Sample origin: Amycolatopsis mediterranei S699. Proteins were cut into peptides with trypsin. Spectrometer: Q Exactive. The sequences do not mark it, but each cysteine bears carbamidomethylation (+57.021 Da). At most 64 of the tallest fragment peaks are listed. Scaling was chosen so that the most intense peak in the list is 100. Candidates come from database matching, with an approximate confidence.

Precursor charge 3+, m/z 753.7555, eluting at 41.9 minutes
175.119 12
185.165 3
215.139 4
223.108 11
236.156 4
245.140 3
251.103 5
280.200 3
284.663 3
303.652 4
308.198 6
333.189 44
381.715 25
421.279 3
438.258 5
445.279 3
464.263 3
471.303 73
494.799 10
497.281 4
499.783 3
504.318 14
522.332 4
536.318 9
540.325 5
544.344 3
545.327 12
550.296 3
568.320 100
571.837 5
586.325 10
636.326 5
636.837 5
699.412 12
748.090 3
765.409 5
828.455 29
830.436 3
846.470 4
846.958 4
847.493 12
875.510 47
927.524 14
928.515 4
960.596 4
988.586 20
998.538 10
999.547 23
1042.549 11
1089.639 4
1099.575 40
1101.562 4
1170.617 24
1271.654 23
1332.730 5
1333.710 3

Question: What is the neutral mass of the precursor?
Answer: 2258.245 Da, which is the difference m/z − 1.00728 multiplied by 3.

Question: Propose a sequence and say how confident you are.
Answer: RATPAAPPLLTAGDVELDPAKR
ID confidence: 99%

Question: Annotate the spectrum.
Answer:
y1 175.12
y4 471.30
y4²⁺ 236.16
y5 586.33
y6 699.41
y7 828.46
y8 927.52
y8²⁺ 464.26
y9 1042.55
y10 1099.58
y10²⁺ 550.30
y11 1170.62
y12 1271.65
y12²⁺ 636.33
y16²⁺ 846.47
b5 497.28
b6 568.32
b6²⁺ 284.66
b7²⁺ 333.19
b8²⁺ 381.72
b9 875.51
b9²⁺ 438.26
b10 988.59
b10²⁺ 494.80
b11 1089.64
b11²⁺ 545.33
b14 1332.73
b11-H2O²⁺ 536.32
b12-H2O²⁺ 571.84
a6 540.33
a10 960.60
internal LT 215.14
internal PPL 308.20
internal PPLL 421.28

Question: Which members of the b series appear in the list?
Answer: b5, b6, b7, b8, b9, b10, b11 and b14.